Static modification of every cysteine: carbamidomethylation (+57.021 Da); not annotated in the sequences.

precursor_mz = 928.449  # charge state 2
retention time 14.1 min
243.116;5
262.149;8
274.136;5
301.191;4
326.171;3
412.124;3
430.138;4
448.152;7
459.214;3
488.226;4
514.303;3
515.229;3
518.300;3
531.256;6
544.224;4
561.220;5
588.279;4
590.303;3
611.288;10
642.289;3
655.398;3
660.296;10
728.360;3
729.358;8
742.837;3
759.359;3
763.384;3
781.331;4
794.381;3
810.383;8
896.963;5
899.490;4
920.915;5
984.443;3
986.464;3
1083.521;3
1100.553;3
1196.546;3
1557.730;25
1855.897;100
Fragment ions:
* 262.149 = y2 +SR
* 611.288 = y5 +HPD
* 810.383 = y8 +AGA
* 984.443 = y10 +SS
* 1083.521 = y11 +V
* 448.152 = b4
* 660.296 = b6 +IV
* 430.138 = b4-18
* 642.289 = b6-18
* 1855.897 = prec
Shortlist:
#1 GCETIVLVSSAGAHPDSR, probability 90%
Calculated monoisotopic mass: 1854.8894 Da
Explained intensity: 53%
Cleavages seen: 7 of 17
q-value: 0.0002
Protein's organism: Saccharomyces cerevisiae
Order taken from the database: G1-T4, I5-V6, A11-A13, H14-D16, S17-R18

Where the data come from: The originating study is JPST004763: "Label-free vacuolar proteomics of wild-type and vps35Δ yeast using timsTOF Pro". In terms of species, the sample is from Saccharomyces cerevisiae. The digesting enzyme was trypsin. The mass spectrometer was timsTOF Pro.